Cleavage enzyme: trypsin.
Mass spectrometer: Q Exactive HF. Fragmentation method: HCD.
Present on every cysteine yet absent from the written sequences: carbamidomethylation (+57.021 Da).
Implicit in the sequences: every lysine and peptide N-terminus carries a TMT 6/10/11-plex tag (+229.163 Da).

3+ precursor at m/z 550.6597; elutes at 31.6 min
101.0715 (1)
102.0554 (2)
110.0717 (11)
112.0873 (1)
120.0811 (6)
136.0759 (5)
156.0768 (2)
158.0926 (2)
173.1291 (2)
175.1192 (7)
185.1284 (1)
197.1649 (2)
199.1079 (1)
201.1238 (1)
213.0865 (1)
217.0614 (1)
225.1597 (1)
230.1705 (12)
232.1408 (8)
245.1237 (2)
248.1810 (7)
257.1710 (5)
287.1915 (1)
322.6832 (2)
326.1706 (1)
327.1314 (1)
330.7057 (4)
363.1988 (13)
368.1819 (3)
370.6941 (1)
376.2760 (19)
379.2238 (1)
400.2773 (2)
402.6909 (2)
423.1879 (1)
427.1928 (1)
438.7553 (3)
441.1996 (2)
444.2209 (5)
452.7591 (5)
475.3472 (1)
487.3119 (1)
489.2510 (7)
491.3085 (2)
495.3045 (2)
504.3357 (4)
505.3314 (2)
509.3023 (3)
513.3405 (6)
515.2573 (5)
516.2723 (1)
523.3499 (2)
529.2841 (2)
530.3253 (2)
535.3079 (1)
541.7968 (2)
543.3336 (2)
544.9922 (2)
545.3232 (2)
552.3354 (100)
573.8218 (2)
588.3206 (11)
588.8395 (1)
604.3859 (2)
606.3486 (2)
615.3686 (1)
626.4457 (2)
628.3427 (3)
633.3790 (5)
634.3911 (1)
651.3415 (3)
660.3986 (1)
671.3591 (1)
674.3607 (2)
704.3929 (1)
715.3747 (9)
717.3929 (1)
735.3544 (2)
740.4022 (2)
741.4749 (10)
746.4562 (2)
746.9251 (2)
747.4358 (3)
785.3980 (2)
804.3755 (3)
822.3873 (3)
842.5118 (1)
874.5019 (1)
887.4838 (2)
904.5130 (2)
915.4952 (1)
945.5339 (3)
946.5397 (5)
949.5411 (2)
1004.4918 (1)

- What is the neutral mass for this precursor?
  M = (m/z − 1.00728) × 3 = 1648.957 Da.

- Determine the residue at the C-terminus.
  That is lysine (K).

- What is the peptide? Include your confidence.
  REELFIEQK
Confidence: confident, 99%

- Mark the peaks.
  * 376.2760 = y1
* 230.1705 = intact tag
* 120.0811 = Imm-F
* 633.3790 = y3
* 452.7591 = b5 2+
* 504.3357 = y2
* 438.7553 = y5-NH3 2+
* 509.3023 = b6 2+
* 322.6832 = b3 2+
* 746.4562 = y4
* 573.8218 = b7 2+
* 904.5130 = b5
* 887.4838 = b5-NH3
* 102.0554 = Imm-E
* 495.3045 = y6-NH3 2+
* 379.2238 = b4 2+
* 112.0873 = Imm-R-NH3
* 615.3686 = y3-H2O
* 101.0715 = Imm-Q

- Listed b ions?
  b3, b4, b5, b6 and b7.

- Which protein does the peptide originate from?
  Nucleolar protein 7 (Nol7, D3ZAQ6), residues 145 to 153; the same sequence is also encoded elsewhere (other genes: 1).

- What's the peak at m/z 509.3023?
  mz=509.3023; ion=b6 2+; description=the first 6 residues (REELFI), charge 2+